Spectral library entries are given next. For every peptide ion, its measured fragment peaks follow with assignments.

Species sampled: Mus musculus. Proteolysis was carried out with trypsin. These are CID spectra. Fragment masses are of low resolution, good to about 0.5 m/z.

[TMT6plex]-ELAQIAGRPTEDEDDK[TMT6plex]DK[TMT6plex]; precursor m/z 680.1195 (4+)
- {230.2, 2}
- {359.2, 2}
- {376.2, 11} [y1]
- {377.2, 2} [y1 iso1]
- {424.7, 28} [y3++]
- {425.5, 8}
- {473.2, 3} [y2-H2O]
- {482.3, 34} [y4++]
- {534.7, 10} [b8++]
- {535.3, 5}
- {539.7, 3} [y5++]
- {540.4, 2}
- {550.6, 3}
- {595.5, 3}
- {604.4, 23} [y6++]
- {640.9, 4}
- {645.0, 7}
- {653.9, 2}
- {661.9, 5} [y7++]
- {668.1, 2}
- {669.1, 5}
- {671.2, 6} [b4]
- {675.6, 5} [precursor-H2O++++]
- {698.5, 4} [b11++]
- {743.1, 3}
- {749.3, 6}
- {756.1, 29} [b12++]
- {781.5, 38} [b17+++]
- {784.3, 2} [b5]
- {787.4, 13} [y17+++]
- {820.1, 2}
- {820.9, 3}
- {824.2, 2}
- {825.6, 27} [y10++]
- {830.1, 13}
- {848.3, 10} [y3]
- {849.2, 7} [y3 iso1]
- {854.6, 100}
- {878.1, 37} [b14++]
- {935.6, 36} [b15++]
Assignment confidence: 0.99

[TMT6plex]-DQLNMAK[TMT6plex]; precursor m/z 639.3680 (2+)
- {230.2, 4}
- {345.1, 3} [b1]
- {376.2, 6} [y1]
- {377.3, 2} [y1 iso1]
- {447.3, 3} [y2]
- {473.2, 2} [b2]
- {489.2, 2}
- {560.9, 3}
- {562.2, 3}
- {578.3, 3} [y3]
- {586.1, 3}
- {604.2, 10}
- {609.0, 2}
- {611.1, 2}
- {613.0, 6}
- {617.1, 6}
- {617.9, 100}
- {620.4, 3}
- {622.9, 3}
- {623.9, 2}
- {627.8, 2}
- {628.8, 2}
- {630.6, 62} [precursor-H2O++]
- {632.8, 5}
- {633.5, 3}
- {692.4, 4} [y4]
- {693.7, 2}
- {700.3, 3} [b4]
- {717.2, 2}
- {805.2, 3}
- {831.2, 2}
- {902.4, 4} [b6]
- {933.4, 3} [y6]
- {956.2, 2}
- {1048.3, 4}
- {1119.5, 4}
- {1120.4, 9}
- {1121.5, 5}
- {1122.5, 5}
- {1123.4, 6}
Assignment confidence: 0.99

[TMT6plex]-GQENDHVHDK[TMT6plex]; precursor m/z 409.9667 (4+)
- {175.1, 18}
- {230.3, 17}
- {244.2, 13}
- {246.3, 7} [y2++]
- {289.0, 9}
- {290.2, 33}
- {291.2, 20}
- {297.2, 7}
- {357.7, 11}
- {364.2, 8} [y4++]
- {365.3, 14} [y7+++]
- {373.8, 8}
- {375.1, 9}
- {376.3, 18} [y1]
- {382.9, 21}
- {384.0, 61}
- {389.9, 7}
- {392.1, 10}
- {395.7, 7}
- {398.3, 9} [b2-NH3]
- {401.7, 79}
- {404.4, 7}
- {405.7, 100} [precursor-H2O++++]
- {415.4, 16} [b2]
- {421.4, 22} [b9+++]
- {427.3, 38}
- {432.9, 13} [y5++]
- {444.3, 6}
- {490.2, 16} [y6++]
- {491.2, 19} [y2]
- {505.3, 17} [b7++]
- {529.3, 25}
- {530.3, 39}
- {544.2, 7} [b3]
- {547.2, 11} [y7++]
- {547.9, 9}
- {576.4, 26}
- {644.2, 11}
- {645.3, 31}
- {663.3, 10}
Assignment confidence: 0.99